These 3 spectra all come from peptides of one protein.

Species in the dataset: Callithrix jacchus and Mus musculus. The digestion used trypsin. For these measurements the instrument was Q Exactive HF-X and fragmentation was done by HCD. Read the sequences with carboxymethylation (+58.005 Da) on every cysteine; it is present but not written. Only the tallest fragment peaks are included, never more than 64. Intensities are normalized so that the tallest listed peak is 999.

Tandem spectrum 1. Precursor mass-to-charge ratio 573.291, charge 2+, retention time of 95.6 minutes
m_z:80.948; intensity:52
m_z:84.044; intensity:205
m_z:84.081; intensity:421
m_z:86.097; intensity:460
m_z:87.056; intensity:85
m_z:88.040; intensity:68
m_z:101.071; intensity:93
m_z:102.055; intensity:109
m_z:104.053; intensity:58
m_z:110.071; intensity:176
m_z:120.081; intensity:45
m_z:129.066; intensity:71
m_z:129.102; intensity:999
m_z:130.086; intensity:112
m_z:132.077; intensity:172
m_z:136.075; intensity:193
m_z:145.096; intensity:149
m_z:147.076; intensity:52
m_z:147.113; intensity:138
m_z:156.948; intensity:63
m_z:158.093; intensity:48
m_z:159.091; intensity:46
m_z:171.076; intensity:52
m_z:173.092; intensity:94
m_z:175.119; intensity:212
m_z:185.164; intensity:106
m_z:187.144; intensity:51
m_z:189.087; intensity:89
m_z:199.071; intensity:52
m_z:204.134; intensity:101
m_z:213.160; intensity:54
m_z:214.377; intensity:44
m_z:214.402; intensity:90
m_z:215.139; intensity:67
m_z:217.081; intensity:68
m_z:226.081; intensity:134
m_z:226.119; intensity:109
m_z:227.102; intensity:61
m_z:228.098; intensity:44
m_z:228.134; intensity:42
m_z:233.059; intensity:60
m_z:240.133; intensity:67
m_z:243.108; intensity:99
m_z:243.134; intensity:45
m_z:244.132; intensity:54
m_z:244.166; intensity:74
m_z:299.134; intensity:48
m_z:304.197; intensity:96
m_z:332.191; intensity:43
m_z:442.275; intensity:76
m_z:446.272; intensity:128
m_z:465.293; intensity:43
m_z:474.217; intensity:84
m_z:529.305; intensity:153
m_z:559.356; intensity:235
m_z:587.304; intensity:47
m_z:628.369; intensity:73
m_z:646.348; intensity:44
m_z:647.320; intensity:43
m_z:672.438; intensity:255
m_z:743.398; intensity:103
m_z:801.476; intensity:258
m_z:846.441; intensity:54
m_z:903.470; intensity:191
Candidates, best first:
* NQGSMVSGPIR (confident, 99%)
What each peak is:
86.097 immonium L/I
175.119 y1
84.044 immonium Q-NH3
903.470 y9
529.305 y5
226.081 b2-NH3
243.108 b2
101.071 immonium Q
87.056 a1
442.275 y4
628.369 y6
104.053 immonium M
846.441 y8
158.093 y1-NH3

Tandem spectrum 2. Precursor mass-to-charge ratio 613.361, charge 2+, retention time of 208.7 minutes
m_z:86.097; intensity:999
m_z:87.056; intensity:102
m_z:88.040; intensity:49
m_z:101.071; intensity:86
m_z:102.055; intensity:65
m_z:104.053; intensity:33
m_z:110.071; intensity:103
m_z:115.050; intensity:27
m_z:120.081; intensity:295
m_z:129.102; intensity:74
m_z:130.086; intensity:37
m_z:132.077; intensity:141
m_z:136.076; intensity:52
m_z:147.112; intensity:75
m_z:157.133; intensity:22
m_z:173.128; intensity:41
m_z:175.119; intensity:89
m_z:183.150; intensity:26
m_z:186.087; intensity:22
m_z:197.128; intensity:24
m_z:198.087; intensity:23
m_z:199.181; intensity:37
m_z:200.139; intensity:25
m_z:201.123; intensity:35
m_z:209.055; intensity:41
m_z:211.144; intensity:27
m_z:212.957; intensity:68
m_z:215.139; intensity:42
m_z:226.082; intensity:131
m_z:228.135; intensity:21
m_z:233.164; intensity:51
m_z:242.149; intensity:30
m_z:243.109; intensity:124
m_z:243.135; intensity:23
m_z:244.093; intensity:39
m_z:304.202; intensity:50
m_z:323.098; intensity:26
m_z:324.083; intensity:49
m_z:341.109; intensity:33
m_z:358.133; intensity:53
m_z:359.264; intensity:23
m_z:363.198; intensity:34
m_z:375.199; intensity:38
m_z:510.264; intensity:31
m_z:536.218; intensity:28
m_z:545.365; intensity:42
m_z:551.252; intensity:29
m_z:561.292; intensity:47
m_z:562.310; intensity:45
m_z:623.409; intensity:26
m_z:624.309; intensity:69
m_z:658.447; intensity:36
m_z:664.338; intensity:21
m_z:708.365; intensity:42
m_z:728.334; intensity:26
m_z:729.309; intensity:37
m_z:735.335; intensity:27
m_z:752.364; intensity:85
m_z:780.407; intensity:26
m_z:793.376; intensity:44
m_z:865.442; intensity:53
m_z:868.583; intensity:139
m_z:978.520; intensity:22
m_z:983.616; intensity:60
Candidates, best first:
* NQDPILSVLVK (confident, 99%)
What each peak is:
86.097 immonium L/I
868.583 y8
226.082 b2-NH3
243.109 b2
87.056 a1
101.071 immonium Q
147.112 y1
129.102 y1-H2O
983.616 y9
358.133 b3
88.040 immonium D
545.365 y5
173.128 int(LS-CO)
244.093 int(QD)
130.086 y1-NH3
658.447 y6
201.123 int(LS)
341.109 b3-NH3
211.144 int(PI)
183.150 int(PI-CO)
623.409 int(PILSVL)
359.264 y3

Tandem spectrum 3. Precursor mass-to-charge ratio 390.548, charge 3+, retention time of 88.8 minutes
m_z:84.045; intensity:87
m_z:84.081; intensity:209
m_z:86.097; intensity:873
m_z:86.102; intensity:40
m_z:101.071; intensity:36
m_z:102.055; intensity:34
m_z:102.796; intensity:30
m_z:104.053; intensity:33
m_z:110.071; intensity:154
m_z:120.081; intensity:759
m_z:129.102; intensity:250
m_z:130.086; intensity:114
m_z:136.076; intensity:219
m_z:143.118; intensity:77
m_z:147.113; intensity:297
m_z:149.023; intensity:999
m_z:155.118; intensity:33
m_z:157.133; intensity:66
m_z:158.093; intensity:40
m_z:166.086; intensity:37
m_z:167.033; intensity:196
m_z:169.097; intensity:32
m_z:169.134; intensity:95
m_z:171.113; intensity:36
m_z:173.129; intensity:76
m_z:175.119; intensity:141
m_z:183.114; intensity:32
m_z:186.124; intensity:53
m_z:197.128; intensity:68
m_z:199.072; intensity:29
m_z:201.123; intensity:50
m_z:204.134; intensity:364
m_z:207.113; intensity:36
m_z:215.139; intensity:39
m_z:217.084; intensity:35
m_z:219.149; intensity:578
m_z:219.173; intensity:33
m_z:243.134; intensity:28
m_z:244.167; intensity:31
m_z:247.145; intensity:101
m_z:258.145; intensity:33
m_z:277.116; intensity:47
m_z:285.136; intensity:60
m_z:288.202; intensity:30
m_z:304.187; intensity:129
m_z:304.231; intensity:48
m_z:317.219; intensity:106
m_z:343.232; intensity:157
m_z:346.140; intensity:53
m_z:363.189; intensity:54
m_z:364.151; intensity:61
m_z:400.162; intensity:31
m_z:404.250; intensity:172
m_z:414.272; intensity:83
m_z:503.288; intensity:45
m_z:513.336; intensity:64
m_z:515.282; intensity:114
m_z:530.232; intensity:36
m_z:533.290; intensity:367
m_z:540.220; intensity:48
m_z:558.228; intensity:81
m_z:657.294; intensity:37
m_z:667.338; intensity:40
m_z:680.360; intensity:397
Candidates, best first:
* FHDSAVVAPVK (confident, 99%)
What each peak is:
120.081 immonium F
147.113 y1
129.102 y1-H2O
84.081 immonium K-NH3
343.232 y3
110.071 immonium H
130.086 y1-NH3
414.272 y4
558.228 b5
513.336 y5
285.136 b2
540.220 b5-H2O
657.294 b6
530.232 a5
258.145 int(SAV)
400.162 b3
Probable second peptide in the scan: VFESIGK/2 at m/z 390.22, with y2 204.134, b2 247.145, y3 317.219, y4 404.250, y5 533.290, y6 680.360

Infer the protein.
Microtubule associated protein 6 (MAP6, F6UHV8, Callithrix jacchus).

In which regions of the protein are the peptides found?
NQGSMVSGPIR (683-693), FHDSAVVAPVK (705-715), NQDPILSVLVK (727-737).

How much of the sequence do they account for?
They cover 33 of 825 residues (4%).